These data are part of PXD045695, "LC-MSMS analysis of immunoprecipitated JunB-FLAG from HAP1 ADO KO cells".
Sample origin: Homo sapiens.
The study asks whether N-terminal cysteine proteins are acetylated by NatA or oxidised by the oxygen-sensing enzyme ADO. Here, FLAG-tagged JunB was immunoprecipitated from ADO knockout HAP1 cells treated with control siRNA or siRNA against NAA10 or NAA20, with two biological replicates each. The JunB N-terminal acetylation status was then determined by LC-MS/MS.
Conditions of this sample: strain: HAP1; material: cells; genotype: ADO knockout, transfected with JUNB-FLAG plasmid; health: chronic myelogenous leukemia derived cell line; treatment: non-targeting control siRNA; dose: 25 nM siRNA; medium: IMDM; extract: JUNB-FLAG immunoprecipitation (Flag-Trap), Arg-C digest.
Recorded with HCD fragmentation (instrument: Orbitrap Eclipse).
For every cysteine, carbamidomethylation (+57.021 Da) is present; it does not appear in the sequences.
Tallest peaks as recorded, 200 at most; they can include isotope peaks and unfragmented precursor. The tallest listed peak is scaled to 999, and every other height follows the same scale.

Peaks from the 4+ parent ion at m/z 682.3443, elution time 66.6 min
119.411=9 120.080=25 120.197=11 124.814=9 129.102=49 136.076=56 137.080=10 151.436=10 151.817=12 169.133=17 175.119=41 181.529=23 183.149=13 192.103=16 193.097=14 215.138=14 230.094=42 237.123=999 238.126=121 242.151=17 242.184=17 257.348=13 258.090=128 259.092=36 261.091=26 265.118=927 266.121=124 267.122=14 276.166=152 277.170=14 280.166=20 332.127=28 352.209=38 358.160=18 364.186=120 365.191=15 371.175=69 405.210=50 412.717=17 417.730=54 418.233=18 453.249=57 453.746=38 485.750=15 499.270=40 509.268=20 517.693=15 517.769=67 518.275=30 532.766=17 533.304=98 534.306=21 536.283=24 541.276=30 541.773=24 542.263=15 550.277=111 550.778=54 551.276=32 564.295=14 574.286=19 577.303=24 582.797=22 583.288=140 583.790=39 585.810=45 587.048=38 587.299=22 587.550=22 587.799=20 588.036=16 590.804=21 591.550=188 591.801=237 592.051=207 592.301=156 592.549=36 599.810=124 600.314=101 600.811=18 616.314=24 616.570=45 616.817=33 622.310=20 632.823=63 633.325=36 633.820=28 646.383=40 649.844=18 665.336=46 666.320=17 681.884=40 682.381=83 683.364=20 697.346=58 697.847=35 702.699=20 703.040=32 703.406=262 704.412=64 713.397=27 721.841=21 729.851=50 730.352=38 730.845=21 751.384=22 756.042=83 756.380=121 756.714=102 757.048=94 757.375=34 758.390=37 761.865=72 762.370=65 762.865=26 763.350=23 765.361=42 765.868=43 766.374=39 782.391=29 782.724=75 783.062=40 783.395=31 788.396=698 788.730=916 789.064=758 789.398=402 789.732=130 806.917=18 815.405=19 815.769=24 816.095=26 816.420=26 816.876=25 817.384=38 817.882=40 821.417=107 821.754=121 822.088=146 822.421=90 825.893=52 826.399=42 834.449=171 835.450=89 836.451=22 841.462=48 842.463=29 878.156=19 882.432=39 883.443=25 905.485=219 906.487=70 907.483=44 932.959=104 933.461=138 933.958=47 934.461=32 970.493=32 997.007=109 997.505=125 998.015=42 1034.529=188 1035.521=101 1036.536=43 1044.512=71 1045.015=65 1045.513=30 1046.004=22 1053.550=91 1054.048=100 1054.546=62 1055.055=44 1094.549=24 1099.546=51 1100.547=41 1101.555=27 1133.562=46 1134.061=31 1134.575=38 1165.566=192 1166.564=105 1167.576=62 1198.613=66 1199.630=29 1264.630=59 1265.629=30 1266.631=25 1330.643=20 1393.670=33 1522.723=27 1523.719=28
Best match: TYVPCLKTLQEEVMEAMGIKETR
ID confidence: 99%
Modifications: only the fixed ones
Elemental formula: C117H196N30O38S3
Error: -0.3 ppm
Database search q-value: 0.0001
Source protein: Large ribosomal subunit protein uL24m (MRPL24, Q96A35)
Protein's organism: Homo sapiens
Neutral mass: 2725.348 Da
Residues whose order the peaks leave open: T1-Y2
Fragment ions: 136.076 imm(Y); 137.080 imm(Y) M+1; 175.119 y1; 215.138 internal-TL; 230.094 internal-PC-CO; 237.123 a2; 238.126 a2 M+1; 242.151 internal-LQ; 242.184 internal-LK; 258.090 internal-PC; 259.092 internal-EE; 261.091 internal-ME; 265.118 b2; 266.121 b2 M+1; 267.122 b2 M+2; 276.166 y2; 277.170 y2 M+1; 332.127 internal-MEA; 352.209 y6++; 358.160 internal-EEV; 364.186 b3; 365.191 b3 M+1; 371.175 internal-PCL; 405.210 y3; 417.730 y7++; 418.233 y7++ M+1; 453.249 y8++; 453.746 y8++ M+1; 499.270 internal-PCLK; 517.769 y9++; 518.275 y9++ M+1; 533.304 y4; 534.306 y4 M+1; 574.286 y10-H2O++; 583.288 y10++; 583.790 y10++ M+1; 591.550 y20++++; 591.801 y20++++ M+1; 592.051 y20++++ M+2; 592.301 y20++++ M+3; 600.314 internal-PCLKT; 616.314 y21++++; 616.570 y21++++ M+1; 616.817 y21++++ M+2; 622.310 y16+++; 632.823 y11++; 633.325 y11++ M+1; 646.383 y5; 697.346 y12++; 697.847 y12++ M+1; 702.699 y18+++; 703.406 y6; 704.412 y6 M+1; 713.397 internal-PCLKTL; 756.042 y19+++; 756.380 y19+++ M+1; 756.714 y19+++ M+2; 757.048 y19+++ M+3; 761.865 y13++; 762.370 y13++ M+1; 788.396 y20+++; 788.730 y20+++ M+1; 789.064 y20+++ M+2; 789.398 y20+++ M+3; 817.384 y14-NH3++; 817.882 y14-NH3++ M+1; 821.417 y21+++; 821.754 y21+++ M+1; 822.088 y21+++ M+2; 822.421 y21+++ M+3; 825.893 y14++; 826.399 y14++ M+1; 834.449 y7; 835.450 y7 M+1; 836.451 y7 M+2; 882.432 y15++; 905.485 y8; 906.487 y8 M+1; 907.483 y8 M+2; 932.959 y16++; 933.461 y16++ M+1; 933.958 y16++ M+2; 934.461 y16++ M+3; 997.007 y17++; 997.505 y17++ M+1; 998.015 y17++ M+2; 1034.529 y9; 1053.550 y18++; 1054.048 y18++ M+1; 1054.546 y18++ M+2; 1055.055 y18++ M+3; 1133.562 y19++; 1134.061 y19++ M+1; 1165.566 y10; 1166.564 y10 M+1; 1167.576 y10 M+2; 1264.630 y11; 1265.629 y11 M+1; 1266.631 y11 M+2; 1393.670 y12; 1522.723 y13; 1523.719 y13 M+1